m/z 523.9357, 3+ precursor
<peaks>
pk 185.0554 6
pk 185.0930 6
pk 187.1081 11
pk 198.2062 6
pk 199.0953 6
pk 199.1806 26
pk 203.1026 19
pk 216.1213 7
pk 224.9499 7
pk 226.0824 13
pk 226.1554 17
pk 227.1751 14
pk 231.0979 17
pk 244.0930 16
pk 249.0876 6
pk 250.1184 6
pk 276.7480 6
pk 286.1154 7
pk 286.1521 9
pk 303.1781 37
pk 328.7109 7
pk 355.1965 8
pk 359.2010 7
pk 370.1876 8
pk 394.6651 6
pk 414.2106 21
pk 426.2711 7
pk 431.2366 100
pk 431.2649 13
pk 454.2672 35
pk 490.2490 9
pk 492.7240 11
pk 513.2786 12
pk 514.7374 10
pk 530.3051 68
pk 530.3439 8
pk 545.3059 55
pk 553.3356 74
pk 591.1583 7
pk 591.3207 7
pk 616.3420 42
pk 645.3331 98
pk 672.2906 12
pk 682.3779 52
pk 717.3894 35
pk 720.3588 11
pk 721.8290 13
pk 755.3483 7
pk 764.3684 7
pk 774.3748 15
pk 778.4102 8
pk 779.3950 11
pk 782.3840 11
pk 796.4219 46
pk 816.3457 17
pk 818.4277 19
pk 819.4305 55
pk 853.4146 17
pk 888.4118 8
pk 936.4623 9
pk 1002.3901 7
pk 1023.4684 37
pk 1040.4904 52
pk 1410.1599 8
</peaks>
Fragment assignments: 303.1781 y2 +QR | 431.2366 y3 +Q | 216.1213 y3++ | 530.3051 y4 +V | 645.3331 y5 +D | 774.3748 y6 +E | 888.4118 y7 +N | 226.1554 b2 +KP | 355.1965 b3 +E | 454.2672 b4 +V | 553.3356 b5 +V | 682.3779 b6 +E | 796.4219 b7 +N | 1040.4904 b9 +ED | 286.1521 y2-NH3 | 414.2106 y3-NH3 | 513.2786 y4-NH3 | 778.4102 b7-H2O | 779.3950 b7-NH3 | 1023.4684 b9-NH3 | 426.2711 a4 | 226.0824 internal EN-H2O | 244.0930 internal EN
Leading candidate: KPEVVENEDVQQR (prob. 0.99)
Precursor mass error: +3.7 ppm
Matched intensity: 57%
Bond coverage: 10 of 12
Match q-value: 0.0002
Protein match: U4/U6 small nuclear ribonucleoprotein PRP4 (PRP4, P20053)
Position in protein: 60-72
Organism: Saccharomyces cerevisiae
Precursor neutral mass: 1568.785 Da
Residues the ladder does not order: K1-P2, Q12-R13

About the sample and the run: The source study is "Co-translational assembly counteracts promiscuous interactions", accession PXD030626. The material is from Saccharomyces cerevisiae. Conditions of this sample: material: affinity pull-down eluate. The proteins had been digested by trypsin. Acquisition was done on Orbitrap Fusion Lumos. Fragment peaks have been charge-reduced to 1+ wherever their charge could be determined.